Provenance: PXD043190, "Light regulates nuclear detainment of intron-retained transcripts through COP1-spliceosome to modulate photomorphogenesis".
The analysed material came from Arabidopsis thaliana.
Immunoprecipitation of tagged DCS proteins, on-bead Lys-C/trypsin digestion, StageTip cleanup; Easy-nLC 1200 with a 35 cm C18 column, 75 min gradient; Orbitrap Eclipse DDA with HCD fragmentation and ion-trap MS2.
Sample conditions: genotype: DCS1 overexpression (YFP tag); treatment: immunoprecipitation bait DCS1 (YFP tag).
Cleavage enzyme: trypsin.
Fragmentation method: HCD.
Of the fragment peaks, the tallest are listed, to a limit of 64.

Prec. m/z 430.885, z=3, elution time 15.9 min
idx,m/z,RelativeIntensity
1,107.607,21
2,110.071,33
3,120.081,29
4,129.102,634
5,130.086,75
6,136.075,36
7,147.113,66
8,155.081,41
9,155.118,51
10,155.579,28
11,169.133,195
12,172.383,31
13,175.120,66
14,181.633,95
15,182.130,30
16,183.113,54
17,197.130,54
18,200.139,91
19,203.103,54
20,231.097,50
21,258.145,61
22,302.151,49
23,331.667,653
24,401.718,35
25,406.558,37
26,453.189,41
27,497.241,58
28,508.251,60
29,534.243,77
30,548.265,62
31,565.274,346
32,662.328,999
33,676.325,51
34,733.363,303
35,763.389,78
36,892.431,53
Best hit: PVTTETKEEEK, probability 0.99
Molecular formula: C54H91N13O23
Calculated monoisotopic mass: 1289.6351 Da
Matched intensity: 67%
Backbone bonds with an ion: 9 of 10
Precursor neutral mass: 1289.633 Da
Termini: one end was not made by the enzyme
Residues whose order the peaks leave open: P1-V2
Peaks accounted for:
- 147.113: y1
- 203.103: y3 2+
- 534.243: y4
- 662.328: y5
- 331.667: y5 2+
- 763.389: y6
- 892.431: y7
- 497.241: y8 2+
- 197.130: b2
- 508.251: b9 2+
- 129.102: y1-H2O
- 130.086: y1-NH3
- 258.145: y2-H2O
- 169.133: a2
- 231.097: TE internal